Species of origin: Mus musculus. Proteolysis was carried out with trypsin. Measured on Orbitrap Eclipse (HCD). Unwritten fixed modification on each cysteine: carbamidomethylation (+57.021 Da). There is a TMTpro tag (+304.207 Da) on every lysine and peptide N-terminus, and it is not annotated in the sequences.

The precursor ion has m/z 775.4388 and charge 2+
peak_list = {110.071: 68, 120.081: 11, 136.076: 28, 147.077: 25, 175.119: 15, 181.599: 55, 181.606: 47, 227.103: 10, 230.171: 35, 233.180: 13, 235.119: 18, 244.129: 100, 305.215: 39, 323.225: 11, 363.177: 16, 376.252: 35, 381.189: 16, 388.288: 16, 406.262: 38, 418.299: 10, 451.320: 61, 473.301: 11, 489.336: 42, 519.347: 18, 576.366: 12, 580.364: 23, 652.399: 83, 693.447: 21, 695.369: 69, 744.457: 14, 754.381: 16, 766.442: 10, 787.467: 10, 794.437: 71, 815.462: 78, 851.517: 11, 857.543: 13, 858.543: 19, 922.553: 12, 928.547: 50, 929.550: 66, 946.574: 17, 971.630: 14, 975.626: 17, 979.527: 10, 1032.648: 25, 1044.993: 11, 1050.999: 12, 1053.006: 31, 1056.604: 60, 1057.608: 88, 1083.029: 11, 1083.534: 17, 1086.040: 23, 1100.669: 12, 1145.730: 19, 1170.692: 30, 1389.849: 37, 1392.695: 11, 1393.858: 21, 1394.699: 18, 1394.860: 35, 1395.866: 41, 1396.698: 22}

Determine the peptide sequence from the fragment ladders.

The precursor ion at m/z 775.4388 carries charge 2+, so its neutral mass is 1548.863 Da.

Reading the y ions from the C-terminus, with water plus a proton (19.018) as the start:
y1 147.077: +128.059 = Q
y2 244.129: +97.052 = P
y3 381.189: +137.060 = H
Last y ion to MH+: 1168.68 = residues left unassigned

b series, read from the N-terminus, beginning at a proton (1.007):
b1 376.252: +375.245 = A with the terminal +304.21
b2 489.336: +113.084 = L/I
b3 652.399: +163.063 = Y
b4 815.462: +163.063 = Y
b5 928.547: +113.085 = L/I
b6 1056.604: +128.057 = Q

Between the cleavages of b 1056.604 and y 381.189, by the precursor mass: 113.08 = L/I

With a calculated mass of 1548.863 Da, ALYYLQIHPQ is the matched peptide. Caveat: nothing in these steps tells L from I.

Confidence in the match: 0.99
What each peak is:
y1	147.077
y2	244.129
y3	381.189
b1	376.252
b2	489.336
b3	652.399
b4	815.462
b5	928.547
b6	1056.604
y2-NH3	227.103
y3-H2O	363.177
a4	787.467
imm H	110.071
imm Y	136.076
whole tag	305.215